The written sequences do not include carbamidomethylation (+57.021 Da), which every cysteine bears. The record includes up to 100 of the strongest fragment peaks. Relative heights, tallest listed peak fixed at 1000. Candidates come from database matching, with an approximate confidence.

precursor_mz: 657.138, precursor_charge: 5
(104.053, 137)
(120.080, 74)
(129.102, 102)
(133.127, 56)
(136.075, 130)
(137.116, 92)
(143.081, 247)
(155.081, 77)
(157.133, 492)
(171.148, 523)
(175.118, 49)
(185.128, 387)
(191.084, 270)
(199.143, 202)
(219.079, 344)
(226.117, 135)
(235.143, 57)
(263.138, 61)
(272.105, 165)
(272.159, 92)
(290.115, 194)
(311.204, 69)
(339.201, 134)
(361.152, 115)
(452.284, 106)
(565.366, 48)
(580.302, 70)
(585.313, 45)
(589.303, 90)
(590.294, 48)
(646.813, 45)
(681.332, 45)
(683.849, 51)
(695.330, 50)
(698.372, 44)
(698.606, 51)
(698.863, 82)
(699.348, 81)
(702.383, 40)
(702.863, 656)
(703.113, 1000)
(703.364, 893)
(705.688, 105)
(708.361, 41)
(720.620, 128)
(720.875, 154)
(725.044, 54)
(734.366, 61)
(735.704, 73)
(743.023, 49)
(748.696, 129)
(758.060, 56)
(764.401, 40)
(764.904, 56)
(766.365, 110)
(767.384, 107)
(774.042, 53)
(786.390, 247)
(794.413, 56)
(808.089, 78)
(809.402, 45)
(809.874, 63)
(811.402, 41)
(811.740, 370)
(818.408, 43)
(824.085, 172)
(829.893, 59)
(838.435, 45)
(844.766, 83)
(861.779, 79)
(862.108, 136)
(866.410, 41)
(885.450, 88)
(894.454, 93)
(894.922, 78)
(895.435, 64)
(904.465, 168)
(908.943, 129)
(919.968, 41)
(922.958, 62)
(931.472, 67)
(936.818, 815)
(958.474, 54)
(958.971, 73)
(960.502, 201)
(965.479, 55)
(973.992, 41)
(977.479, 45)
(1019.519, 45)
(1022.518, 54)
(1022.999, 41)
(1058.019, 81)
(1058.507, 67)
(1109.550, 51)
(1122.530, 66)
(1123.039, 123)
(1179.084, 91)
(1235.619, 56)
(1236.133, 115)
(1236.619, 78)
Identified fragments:
| m/z | ion |
|---|---|
| 104.053 | immonium M |
| 136.075 | immonium Y |
| 157.133 | a2 |
| 175.118 | y1 |
| 185.128 | b2 |
| 226.117 | APG internal |
| 272.105 | ASM-H2O internal |
| 272.159 | b3 |
| 290.115 | ASM internal |
| 339.201 | PGAL internal |
| 361.152 | ASMA internal |
| 452.284 | PGALL internal |
| 565.366 | PGALLL internal |
| 580.302 | y4 |
| 681.332 | b8-H2O |
| 683.849 | y11(2+) |
| 695.330 | y5 |
| 699.348 | b8 |
| 705.688 | y17(3+) |
| 725.044 | b20(3+) |
| 748.696 | y18(3+) |
| 766.365 | y6 |
| 786.390 | y19(3+) |
| 794.413 | b9-H2O |
| 824.085 | y20(3+) |
| 829.893 | y13(2+) |
| 861.779 | y21(3+) |
| 862.108 | y21(3+) 13C |
| 885.450 | y22(3+) |
| 894.454 | y7 |
| 904.465 | y23(3+) |
| 936.818 | y24(3+) |
| 958.474 | y15(2+) |
| 958.971 | y15(2+) 13C |
| 960.502 | y25(3+) |
| 1022.518 | y8 |
| 1058.019 | y17(2+) |
| 1109.550 | y9 |
| 1122.530 | y18(2+) |
| 1123.039 | y18(2+) 13C |
| 1179.084 | y19(2+) |
| 1235.619 | y20(2+) |
Ranking:
#1 IASMAPGALLLEAQKEYEKESQKADEYLR: secure, 99%
Calculated monoisotopic mass: 3280.6649 Da
From protein: Vacuolar protein sorting-associated protein 16 homolog (VPS16, Q9H269)
Protein's organism: Homo sapiens
Measured neutral mass: 3280.654 Da
Order not fixed by the main ion series: I1-A2, A13-Q14, K15-E16, Y17-E18, K19-E20, E26-L28

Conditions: The sample was taken from Homo sapiens. Recorded for this sample: extract: whole proteome; method: triplex SILAC (light/medium/heavy), basic reversed-phase fractionation, Q Exactive; silac mix: light lenalidomide 1 uM, medium lenalidomide 10 uM, heavy DMSO; fraction: 17. The sample was digested using trypsin. Peptides were fragmented with HCD.